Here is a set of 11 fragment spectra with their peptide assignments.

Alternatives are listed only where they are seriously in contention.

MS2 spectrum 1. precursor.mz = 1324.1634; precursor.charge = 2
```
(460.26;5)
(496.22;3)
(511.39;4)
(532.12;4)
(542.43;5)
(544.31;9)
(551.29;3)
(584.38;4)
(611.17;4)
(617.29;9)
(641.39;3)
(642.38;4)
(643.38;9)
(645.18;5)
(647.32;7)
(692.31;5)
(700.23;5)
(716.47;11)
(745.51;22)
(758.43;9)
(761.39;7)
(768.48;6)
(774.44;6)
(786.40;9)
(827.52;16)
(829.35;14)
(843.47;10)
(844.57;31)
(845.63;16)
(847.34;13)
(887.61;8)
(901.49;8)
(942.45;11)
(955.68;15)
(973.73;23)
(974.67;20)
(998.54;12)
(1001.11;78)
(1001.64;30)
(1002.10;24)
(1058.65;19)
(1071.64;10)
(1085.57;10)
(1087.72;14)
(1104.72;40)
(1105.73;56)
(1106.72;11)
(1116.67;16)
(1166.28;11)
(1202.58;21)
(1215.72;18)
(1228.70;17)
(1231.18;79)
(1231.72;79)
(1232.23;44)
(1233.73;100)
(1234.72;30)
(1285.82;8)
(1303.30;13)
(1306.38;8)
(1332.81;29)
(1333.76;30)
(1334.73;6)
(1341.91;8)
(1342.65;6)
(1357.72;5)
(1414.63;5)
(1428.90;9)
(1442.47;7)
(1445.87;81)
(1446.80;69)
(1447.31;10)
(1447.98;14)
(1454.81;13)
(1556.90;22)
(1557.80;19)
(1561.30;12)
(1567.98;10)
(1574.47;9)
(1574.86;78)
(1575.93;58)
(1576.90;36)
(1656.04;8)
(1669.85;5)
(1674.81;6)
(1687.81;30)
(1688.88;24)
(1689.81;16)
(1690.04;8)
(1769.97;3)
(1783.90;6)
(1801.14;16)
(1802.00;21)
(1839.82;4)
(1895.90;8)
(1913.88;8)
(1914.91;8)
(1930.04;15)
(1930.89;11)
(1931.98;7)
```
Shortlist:
#1 ADMVDDAELLELVEMEVRELLSK - near certain, 99%
Protein match: Elongation factor Tu (tuf, A0A1E7YQP0)
Fragment ions: 460.26 (y4); 532.12 (b5); 647.32 (b6); 700.23 (b7-H2O); 745.51 (y6); 827.52 (y7-NH3); 829.35 (b8-H2O); 844.57 (y7); 845.63 (y7 isotope); 847.34 (b8); 942.45 (b9-H2O); 955.68 (y8-H2O); 973.73 (y8); 1001.11 (y17++); 1058.65 (y18++); 1087.72 (y9-NH3); 1104.72 (y9); 1202.58 (b11); 1215.72 (y10-H2O); 1231.18 (y21++); 1233.73 (y10); 1234.72 (y10 isotope); 1332.81 (y11); 1333.76 (y11 isotope); 1414.63 (b13); 1445.87 (y12); 1446.80 (y12 isotope); 1556.90 (y13-H2O); 1557.80 (y13-H2O isotope); 1574.86 (y13); 1575.93 (y13 isotope); 1669.85 (y14-H2O); 1674.81 (b15); 1801.14 (y15); 1802.00 (y15 isotope); 1930.04 (y16); 1930.89 (y16 isotope)

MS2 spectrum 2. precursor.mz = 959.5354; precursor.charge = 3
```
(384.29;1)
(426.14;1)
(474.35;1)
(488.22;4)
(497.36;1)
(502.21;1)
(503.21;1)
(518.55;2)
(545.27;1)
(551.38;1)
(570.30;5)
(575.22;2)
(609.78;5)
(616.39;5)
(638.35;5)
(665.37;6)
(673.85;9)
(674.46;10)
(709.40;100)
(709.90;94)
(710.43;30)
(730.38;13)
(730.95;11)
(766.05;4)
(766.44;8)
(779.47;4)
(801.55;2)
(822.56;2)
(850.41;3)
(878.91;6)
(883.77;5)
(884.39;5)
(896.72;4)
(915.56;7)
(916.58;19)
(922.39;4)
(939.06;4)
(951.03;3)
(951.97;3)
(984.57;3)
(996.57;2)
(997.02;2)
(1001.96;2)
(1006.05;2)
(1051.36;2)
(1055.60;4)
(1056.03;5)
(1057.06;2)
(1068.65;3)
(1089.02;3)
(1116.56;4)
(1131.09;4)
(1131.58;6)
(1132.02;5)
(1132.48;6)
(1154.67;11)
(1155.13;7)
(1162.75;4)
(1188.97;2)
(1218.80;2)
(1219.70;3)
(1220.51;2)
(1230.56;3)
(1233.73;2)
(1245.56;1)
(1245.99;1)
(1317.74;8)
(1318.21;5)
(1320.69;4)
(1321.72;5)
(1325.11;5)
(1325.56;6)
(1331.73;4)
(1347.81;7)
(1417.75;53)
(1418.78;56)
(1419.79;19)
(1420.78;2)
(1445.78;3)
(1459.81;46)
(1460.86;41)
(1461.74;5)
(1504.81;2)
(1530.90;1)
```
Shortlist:
#1 KYPNIYAAGIAIAIPPVEQTPVPTGAPK - very likely, 90%
Protein match: Sulfide-quinone reductase (BAE27_14210, A0A1E7YUC4)
Fragment ions: 570.30 (y6); 616.39 (b5); 638.35 (b12++); 673.85 (b13++); 709.40 (y14++); 730.38 (b14++); 766.05 (y15++); 766.44 (y8); 779.47 (b6); 801.55 (y16++); 1056.03 (b20++); 1131.09 (y23++); 1162.75 (b11); 1320.69 (y13); 1417.75 (y14); 1418.78 (y14 isotope); 1459.81 (b14); 1460.86 (b14 isotope); 1530.90 (y15)

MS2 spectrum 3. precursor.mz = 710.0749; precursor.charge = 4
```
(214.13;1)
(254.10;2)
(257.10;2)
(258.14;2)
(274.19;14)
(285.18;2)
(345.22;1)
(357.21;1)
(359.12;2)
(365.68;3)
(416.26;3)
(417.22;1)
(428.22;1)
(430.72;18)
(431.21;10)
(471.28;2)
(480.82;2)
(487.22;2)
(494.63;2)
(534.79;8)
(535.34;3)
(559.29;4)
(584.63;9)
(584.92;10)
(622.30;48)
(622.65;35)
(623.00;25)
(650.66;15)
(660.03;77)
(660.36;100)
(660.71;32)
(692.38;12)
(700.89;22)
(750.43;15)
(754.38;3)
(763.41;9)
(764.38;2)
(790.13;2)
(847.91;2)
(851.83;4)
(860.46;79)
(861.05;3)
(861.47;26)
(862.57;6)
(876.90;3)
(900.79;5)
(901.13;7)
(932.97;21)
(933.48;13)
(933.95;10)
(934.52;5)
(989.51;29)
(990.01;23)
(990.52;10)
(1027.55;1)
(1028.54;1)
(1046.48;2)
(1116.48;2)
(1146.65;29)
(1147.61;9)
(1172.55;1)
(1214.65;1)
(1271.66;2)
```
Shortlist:
#1 HFADNEEYHRHGEEIIPGETAEEK - near certain, 99%
Protein match: AAA family ATPase (BAE27_12715, A0A1E7YJZ9)
Fragment ions: 430.72 (y8++); 487.22 (y9++); 559.29 (y5-H2O); 584.92 (b14+++); 622.30 (b15+++); 650.66 (b10++); 660.36 (b16+++); 692.38 (y13-H2O++ or b17+++); 763.41 (y7); 764.38 (y7 isotope); 847.91 (y15++); 851.83 (y22+++); 860.46 (y8); 901.13 (y23+++); 932.97 (b15++); 1271.66 (a10)

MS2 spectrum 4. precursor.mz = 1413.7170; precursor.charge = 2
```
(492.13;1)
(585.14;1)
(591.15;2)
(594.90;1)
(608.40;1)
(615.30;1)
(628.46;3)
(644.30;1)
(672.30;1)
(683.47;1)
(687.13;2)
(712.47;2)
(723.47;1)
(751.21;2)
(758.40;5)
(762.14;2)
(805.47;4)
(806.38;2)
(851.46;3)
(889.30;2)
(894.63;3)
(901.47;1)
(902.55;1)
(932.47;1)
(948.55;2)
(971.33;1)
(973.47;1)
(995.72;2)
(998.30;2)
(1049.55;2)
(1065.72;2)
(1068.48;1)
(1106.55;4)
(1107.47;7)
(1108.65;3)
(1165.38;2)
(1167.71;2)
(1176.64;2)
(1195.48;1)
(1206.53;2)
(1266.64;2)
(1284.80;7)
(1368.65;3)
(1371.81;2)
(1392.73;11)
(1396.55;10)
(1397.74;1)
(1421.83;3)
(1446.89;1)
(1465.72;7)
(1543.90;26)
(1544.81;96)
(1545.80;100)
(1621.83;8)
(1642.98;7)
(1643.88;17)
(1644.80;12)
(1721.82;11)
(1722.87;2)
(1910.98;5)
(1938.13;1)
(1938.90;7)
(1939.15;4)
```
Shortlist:
#1 LTSTAVTTDFFVPQLVGMIDVMPGMR - very likely, 90%
Fragment ions: 805.47 (y7); 806.38 (y7 isotope); 1049.55 (y9); 1106.55 (y10); 1543.90 (y14); 1621.83 (b15); 1642.98 (y15)

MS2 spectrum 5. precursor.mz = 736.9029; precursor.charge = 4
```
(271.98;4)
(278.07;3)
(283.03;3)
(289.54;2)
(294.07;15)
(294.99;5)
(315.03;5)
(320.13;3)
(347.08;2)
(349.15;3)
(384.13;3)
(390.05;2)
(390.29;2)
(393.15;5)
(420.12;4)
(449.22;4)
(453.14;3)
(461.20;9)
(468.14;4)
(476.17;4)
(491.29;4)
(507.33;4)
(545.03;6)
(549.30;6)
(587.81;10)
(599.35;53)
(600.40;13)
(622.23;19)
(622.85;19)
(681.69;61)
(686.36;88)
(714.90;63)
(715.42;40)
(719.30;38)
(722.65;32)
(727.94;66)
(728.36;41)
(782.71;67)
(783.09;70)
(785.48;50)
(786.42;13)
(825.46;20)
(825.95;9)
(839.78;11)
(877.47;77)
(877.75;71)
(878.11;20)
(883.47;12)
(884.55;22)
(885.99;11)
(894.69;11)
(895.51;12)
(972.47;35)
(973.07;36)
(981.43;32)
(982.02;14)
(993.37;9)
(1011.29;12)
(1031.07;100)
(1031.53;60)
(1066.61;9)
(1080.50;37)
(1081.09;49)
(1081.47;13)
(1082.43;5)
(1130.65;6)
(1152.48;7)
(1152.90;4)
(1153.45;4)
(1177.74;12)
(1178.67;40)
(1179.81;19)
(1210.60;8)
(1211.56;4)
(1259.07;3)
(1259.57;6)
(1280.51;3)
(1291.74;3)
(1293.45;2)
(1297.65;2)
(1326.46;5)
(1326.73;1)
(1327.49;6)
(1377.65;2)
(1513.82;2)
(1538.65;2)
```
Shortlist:
#1 IFDRETGEILYGRVPAGSVVVSGNLPAK - very likely, 90%
Protein match: 2,3,4,5-tetrahydropyridine-2,6-dicarboxylate N-succinyltransferase (dapD, A0A1E7YQ17)
Fragment ions: 271.98 (y5++); 315.03 (y3); 587.81 (b10++); 599.35 (y6); 600.40 (y6 isotope); 622.85 (y19-H2O+++); 686.36 (y7); 783.09 (b22+++); 785.48 (y8); 786.42 (y8 isotope); 825.46 (b14++); 839.78 (b24+++); 877.75 (b25+++); 884.55 (y9); 885.99 (y18++); 895.51 (y26+++); 972.47 (b18-H2O++); 981.43 (b18++); 1031.07 (b19++); 1080.50 (b20++); 1259.07 (b24++)

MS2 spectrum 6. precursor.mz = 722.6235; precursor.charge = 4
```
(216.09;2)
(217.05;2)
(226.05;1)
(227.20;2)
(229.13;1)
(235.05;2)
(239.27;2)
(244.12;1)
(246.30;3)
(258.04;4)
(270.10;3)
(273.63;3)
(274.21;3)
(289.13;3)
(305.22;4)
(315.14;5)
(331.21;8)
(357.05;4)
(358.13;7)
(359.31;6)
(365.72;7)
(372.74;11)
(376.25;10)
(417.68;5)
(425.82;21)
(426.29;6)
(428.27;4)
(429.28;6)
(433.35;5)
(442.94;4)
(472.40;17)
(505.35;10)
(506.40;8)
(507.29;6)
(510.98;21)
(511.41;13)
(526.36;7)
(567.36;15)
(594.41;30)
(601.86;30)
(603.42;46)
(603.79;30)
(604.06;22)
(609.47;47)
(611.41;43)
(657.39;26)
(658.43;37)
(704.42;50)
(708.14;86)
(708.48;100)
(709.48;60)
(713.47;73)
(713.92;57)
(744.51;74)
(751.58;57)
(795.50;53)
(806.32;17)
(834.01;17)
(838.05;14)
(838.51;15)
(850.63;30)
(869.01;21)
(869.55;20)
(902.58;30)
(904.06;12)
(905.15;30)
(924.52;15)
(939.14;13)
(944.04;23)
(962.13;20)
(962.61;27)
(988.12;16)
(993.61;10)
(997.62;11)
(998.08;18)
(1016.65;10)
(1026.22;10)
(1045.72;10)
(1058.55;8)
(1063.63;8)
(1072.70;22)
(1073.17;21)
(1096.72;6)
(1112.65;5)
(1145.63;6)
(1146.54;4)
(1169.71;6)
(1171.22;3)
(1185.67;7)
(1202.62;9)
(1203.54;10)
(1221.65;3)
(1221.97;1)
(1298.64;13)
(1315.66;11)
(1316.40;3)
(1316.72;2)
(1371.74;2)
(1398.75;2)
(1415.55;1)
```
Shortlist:
#1 SGTELARAPQPLPVPQEDVSAPAAGSWR - very likely, 90%
Protein match: Carboxysome shell protein (BAE27_10680, A0A1E7YL28)
Fragment ions: 246.30 (b3); 357.05 (b4-H2O); 372.74 (y7++); 505.35 (y4); 611.41 (b12++); 744.51 (y7); 834.01 (y16++); 838.51 (y24+++); 902.58 (y9); 939.14 (y18++); 944.04 (b18++); 993.61 (b19++ or b10-H2O); 1063.63 (b21-H2O++); 1072.70 (b21++); 1203.54 (b12-H2O); 1221.65 (b12)

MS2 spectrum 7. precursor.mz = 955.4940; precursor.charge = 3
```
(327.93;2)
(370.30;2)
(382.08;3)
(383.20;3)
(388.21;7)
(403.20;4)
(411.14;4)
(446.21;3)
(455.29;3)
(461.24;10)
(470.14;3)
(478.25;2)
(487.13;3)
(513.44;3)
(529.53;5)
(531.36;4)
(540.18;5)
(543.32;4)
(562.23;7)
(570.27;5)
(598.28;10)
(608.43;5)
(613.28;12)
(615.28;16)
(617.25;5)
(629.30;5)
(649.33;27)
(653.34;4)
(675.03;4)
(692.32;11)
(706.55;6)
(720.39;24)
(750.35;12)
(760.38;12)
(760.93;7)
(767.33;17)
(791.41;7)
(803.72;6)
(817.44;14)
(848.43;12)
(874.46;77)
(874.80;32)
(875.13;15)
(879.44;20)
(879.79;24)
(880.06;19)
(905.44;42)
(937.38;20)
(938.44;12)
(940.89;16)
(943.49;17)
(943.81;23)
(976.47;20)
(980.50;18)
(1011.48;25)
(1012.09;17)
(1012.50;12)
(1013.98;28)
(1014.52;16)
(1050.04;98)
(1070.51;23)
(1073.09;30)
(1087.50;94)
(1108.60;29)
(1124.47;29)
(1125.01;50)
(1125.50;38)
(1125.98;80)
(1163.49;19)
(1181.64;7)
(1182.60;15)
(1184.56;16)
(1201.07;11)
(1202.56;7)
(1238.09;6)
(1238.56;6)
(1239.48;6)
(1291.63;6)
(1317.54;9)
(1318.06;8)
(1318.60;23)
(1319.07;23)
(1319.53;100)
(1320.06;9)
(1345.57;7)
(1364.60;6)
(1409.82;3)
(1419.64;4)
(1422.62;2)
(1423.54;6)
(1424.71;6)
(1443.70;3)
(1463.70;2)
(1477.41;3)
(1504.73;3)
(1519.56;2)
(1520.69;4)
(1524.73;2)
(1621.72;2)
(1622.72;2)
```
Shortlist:
#1 LRLLYEANPMAFLVEQAGGAASTGTQR - near certain, 99%
Protein match: Fructose-1,6-bisphosphatase class 1 (fbp, A0A1E7YKW4)
Fragment ions: 461.24 (y4); 562.23 (y5); 617.25 (y13++); 649.33 (y6); 720.39 (y7); 767.33 (b13++); 791.41 (y8); 848.43 (y9); 905.44 (y10); 976.47 (y11); 980.50 (b17++); 1070.51 (b9); 1073.09 (b20++); 1087.50 (y12-NH3); 1108.60 (b21++); 1184.56 (b10-NH3); 1202.56 (b23++); 1419.64 (b12)

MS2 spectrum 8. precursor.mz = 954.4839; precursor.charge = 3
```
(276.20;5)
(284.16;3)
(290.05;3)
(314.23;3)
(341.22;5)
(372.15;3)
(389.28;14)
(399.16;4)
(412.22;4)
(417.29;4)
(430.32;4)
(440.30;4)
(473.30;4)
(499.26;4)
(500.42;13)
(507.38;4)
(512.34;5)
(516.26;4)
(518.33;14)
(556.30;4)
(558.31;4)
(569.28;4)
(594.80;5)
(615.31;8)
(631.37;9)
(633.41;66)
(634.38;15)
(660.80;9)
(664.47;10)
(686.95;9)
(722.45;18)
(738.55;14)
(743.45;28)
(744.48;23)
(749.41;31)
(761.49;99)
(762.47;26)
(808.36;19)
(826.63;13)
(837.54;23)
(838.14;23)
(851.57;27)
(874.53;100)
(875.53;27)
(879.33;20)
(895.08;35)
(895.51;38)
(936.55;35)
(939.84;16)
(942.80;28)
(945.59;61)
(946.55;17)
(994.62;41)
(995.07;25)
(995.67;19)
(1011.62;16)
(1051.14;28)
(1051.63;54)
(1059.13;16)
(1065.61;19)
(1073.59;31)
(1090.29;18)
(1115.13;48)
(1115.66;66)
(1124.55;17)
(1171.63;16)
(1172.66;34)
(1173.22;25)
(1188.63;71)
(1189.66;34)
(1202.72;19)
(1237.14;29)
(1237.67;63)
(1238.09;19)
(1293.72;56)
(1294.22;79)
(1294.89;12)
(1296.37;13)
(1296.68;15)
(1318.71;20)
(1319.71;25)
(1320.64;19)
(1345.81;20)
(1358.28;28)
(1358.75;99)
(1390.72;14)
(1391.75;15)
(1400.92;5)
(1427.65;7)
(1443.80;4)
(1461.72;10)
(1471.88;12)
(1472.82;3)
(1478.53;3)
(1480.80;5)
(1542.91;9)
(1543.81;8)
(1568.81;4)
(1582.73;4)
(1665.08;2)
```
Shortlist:
#1 ARLVAAGVLSEADFAAMDQAIQDEIEK - near certain, 99%
Protein match: Pyruvate dehydrogenase E1 component subunit alpha (pdhA, A0A1E7YTB1)
Fragment ions: 276.20 (y2); 341.22 (b3); 389.28 (y3); 440.30 (b4); 473.30 (y8++); 500.42 (y4-H2O); 518.33 (y4); 594.80 (y10++); 615.31 (y5-H2O); 633.41 (y5); 634.38 (y5 isotope); 722.45 (y13-H2O++); 738.55 (b8); 743.45 (y6-H2O); 761.49 (y6); 762.47 (y6 isotope); 837.54 (b17++); 851.57 (b9); 874.53 (y7); 875.53 (y7 isotope); 895.08 (b18++); 945.59 (y8); 946.55 (y8 isotope); 994.62 (b20++); 1051.14 (b21++); 1073.59 (y9); 1115.13 (b22++); 1171.63 (y10-NH3); 1172.66 (b23++); 1188.63 (y10); 1189.66 (y10 isotope); 1202.72 (y23-H2O++); 1237.14 (b24++); 1293.72 (b25++); 1319.71 (y11); 1320.64 (y11 isotope); 1358.28 (b26++); 1390.72 (y12); 1391.75 (y12 isotope); 1400.92 (b14); 1443.80 (y13-H2O); 1461.72 (y13); 1471.88 (b15); 1472.82 (b15 isotope); 1542.91 (b16); 1543.81 (b16 isotope)

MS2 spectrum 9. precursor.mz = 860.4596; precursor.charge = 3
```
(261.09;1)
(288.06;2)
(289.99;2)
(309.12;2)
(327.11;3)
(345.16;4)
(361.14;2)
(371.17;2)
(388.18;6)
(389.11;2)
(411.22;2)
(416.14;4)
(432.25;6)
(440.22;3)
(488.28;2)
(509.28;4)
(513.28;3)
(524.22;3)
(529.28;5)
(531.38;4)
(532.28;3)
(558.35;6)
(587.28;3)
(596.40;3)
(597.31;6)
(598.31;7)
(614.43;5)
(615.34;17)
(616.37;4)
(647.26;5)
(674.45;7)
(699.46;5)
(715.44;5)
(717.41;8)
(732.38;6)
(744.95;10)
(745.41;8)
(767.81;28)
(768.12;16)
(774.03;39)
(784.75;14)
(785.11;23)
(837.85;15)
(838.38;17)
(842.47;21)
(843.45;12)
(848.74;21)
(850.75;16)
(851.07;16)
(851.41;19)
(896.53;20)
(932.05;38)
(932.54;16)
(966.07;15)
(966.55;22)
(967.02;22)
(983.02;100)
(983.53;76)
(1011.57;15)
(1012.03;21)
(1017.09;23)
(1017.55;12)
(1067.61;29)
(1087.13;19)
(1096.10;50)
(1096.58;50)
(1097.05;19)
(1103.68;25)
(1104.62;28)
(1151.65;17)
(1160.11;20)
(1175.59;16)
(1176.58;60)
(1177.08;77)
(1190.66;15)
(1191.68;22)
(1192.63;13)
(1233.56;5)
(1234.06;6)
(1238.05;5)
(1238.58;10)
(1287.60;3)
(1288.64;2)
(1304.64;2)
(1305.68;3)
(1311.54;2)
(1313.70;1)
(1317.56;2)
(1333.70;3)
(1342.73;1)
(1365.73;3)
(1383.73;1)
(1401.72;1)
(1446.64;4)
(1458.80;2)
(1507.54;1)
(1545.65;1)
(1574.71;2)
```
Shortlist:
#1 FLQGTGIAANQLPYNLFERGIEK - very likely, 90%
Protein match: General stress protein (BAE27_04910, A0A1E7YVP4)
Fragment ions: 361.14 (a3); 529.28 (b5-H2O); 587.28 (b6-NH3); 674.45 (y11-H2O++); 699.46 (b7-H2O); 717.41 (b7); 774.03 (y21+++); 842.47 (b9-NH3 or b16-H2O++); 851.41 (b16++); 896.53 (y15++); 932.05 (y16++); 1017.09 (y18++); 1067.61 (y19++ or b19++); 1087.13 (b20-H2O++ or y20-H2O++); 1096.10 (y20++ or b20++); 1160.11 (y21++); 1365.73 (y11)

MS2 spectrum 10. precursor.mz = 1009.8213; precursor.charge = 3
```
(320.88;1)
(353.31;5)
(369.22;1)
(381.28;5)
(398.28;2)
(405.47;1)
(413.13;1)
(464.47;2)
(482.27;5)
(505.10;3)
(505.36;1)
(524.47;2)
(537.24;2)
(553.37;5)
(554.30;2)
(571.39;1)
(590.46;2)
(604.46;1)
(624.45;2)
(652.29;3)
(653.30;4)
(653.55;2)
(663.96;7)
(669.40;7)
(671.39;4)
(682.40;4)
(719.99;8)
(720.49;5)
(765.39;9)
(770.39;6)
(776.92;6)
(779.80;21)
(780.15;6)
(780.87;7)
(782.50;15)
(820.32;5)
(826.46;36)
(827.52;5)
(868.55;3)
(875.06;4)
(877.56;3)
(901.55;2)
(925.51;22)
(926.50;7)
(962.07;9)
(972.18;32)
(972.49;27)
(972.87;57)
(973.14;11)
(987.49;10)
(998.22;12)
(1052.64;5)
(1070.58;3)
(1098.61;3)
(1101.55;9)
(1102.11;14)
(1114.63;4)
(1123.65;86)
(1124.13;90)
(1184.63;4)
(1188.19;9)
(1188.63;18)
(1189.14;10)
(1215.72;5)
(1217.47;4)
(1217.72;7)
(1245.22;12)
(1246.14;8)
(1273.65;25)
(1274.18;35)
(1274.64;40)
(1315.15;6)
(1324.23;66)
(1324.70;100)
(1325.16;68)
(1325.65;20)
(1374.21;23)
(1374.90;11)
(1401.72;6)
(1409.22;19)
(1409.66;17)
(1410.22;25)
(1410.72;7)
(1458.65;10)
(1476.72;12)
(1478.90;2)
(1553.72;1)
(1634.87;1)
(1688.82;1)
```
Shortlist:
#1 IPAVTGNEPGSC(cam)RVITGTEYVGSEQYSR - near certain, 98%
Protein match: Carboxysome shell protein (BAE27_10680, A0A1E7YL28)
Fragment ions: 353.31 (a4); 381.28 (b4); 482.27 (b5); 553.37 (y4); 653.30 (b7); 682.40 (y5); 719.99 (b14++); 765.39 (b8-NH3); 782.50 (b8); 826.46 (y7); 827.52 (y7 isotope); 925.51 (y8); 926.50 (y8 isotope); 972.18 (y27+++); 1070.58 (y9-H2O); 1101.55 (b21++); 1114.63 (y20-H2O++); 1123.65 (y20++); 1188.19 (y21++); 1217.72 (y10); 1245.22 (y22++); 1273.65 (y23++); 1315.15 (y24-H2O++); 1324.23 (y24++); 1374.90 (b26-H2O++); 1409.22 (y26++); 1458.65 (y13-H2O); 1476.72 (y13); 1688.82 (y15)

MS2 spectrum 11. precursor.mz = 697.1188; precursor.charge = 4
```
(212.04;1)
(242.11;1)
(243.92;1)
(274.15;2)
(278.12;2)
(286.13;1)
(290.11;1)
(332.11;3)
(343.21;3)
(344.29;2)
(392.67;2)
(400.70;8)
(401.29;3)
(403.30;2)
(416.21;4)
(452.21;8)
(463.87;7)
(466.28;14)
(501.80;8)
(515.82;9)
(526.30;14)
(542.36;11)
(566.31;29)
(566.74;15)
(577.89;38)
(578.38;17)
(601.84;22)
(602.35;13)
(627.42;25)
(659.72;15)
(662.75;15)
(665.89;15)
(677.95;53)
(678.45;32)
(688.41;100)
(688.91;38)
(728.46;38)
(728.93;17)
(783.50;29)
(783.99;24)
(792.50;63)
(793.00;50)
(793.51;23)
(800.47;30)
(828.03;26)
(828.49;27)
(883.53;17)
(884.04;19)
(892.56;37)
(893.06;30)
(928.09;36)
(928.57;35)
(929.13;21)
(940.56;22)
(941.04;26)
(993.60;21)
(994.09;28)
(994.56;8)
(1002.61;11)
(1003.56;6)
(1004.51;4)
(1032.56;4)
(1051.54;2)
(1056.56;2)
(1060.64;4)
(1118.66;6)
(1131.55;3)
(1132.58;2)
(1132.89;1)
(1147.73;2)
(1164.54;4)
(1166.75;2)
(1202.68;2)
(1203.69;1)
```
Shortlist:
#1 TLKDDQVMAEAQTTVASVLQRPEVR - near certain, 99%
Protein match: Carboxymethylenebutenolidase (BAE27_15515, Q0PL53)
Fragment ions: 274.15 (y2); 343.21 (b3); 392.67 (y6++); 400.70 (b7++); 403.30 (y3); 466.28 (b8++); 501.80 (b9++); 542.36 (y9++); 566.31 (b10++); 577.89 (y10++); 601.84 (b11++); 627.42 (y11++); 662.75 (y18+++); 665.89 (b12++); 677.95 (y12++); 728.46 (y13++); 783.50 (y14-H2O++ or b7-NH3); 792.50 (y14++); 800.47 (b7); 828.03 (y15++); 883.53 (y16-H2O++); 892.56 (y16++); 928.09 (y17++); 993.60 (y18++); 1002.61 (b9); 1003.56 (b9 isotope); 1131.55 (b10); 1132.58 (b10 isotope); 1164.54 (y21++)

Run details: Species: Acidithiobacillus caldus. Digestion was done with trypsin. The spectra were recorded on LTQ Orbitrap Elite. Low-resolution MS/MS; allow 0.5 m/z on fragment masses.